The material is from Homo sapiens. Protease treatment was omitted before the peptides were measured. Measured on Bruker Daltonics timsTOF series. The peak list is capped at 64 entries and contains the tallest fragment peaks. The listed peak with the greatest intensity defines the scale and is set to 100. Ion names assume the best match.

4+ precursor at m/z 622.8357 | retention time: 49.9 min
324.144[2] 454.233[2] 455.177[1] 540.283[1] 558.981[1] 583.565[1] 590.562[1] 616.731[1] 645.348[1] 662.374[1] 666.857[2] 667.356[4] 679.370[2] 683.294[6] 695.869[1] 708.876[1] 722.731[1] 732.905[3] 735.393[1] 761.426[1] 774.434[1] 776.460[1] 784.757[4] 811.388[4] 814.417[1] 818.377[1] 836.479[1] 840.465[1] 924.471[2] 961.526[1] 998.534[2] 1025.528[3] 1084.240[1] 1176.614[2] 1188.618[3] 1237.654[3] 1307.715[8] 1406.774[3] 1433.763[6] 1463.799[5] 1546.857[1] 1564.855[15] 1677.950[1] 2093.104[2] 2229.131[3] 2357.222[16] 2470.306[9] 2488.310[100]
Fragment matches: 324.14 b2+, 683.29 b5+, 811.39 b6+, 924.47 b7+, 1025.53 b8+, 1307.72 y12+, 1406.77 y13+, 1463.80 y14+, 1546.86 y15-H2O+, 1564.86 y15+, 1677.95 y16+, 2229.13 b20+, 2357.22 b21+, 2488.31 precursor+
Peptide candidates:
1. HWMLDKLTGVFAPRPSTGPHKL 99%
Formula: C115H178N32O28S
Bond coverage: 9 of 21
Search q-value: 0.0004
Neutral mass: 2487.314 Da